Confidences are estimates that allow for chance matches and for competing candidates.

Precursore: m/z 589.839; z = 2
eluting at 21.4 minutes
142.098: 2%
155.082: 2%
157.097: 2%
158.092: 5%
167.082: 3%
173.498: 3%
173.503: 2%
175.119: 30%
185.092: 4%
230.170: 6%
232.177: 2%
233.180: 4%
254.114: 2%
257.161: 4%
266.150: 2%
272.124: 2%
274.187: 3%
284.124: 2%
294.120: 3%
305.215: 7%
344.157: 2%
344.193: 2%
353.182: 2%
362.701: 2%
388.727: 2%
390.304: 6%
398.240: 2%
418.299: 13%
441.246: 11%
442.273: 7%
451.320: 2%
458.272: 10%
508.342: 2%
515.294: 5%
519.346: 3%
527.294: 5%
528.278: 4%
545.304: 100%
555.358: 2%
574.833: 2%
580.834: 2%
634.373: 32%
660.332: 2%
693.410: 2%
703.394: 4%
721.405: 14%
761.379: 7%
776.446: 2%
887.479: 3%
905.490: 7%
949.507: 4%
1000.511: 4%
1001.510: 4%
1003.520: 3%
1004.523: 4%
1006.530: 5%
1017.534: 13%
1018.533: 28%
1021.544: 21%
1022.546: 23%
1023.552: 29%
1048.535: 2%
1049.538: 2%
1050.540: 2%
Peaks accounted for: y1 +R at 175.119 | y2 +V at 274.187 | y4 +PS at 458.272 | y5 +S at 545.304 | y6 +D at 660.332 | y7 +T at 761.379 | b1 +(+304.21)-I at 418.299 | b2 +T at 519.346 | b3 +D at 634.373 | b4 +S at 721.405 | b6 +PS at 905.490 | y1-NH3 at 158.092 | y2-NH3 at 257.161 | y3-NH3 at 344.193 | y4-NH3 at 441.246 | y5-H2O at 527.294 | y5-NH3 at 528.278 | b4-H2O at 703.394 | b6-H2O at 887.479 | a1 at 390.304 | a4 at 693.410 | precursor-H2O++ at 580.834 | internal SP-CO at 157.097 | internal SP-H2O at 167.082 | internal SP at 185.092 | internal SPS-H2O at 254.114 | internal SPS at 272.124 | intact tag at 305.215
Assignment: (+304.21)-ITDSPSVR
P(correct): 99%
Elemental formula: C44[13C]7H88N12[15N]2O17; Theoretical neutral mass: 1177.6627 Da; Matched intensity: 59%; Protein match: Ankyrin 1 (Ank1, A0A8I5ZJ94); Measured neutral mass: 1177.663 Da; Order not fixed by the main ion series: P5-S6

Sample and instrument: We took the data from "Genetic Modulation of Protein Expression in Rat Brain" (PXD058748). The sample derives from Rattus norvegicus. Sample conditions: material: whole brain. The sample was digested using trypsin. The measurements used Orbitrap Fusion as the mass spectrometer and HCD for fragmentation.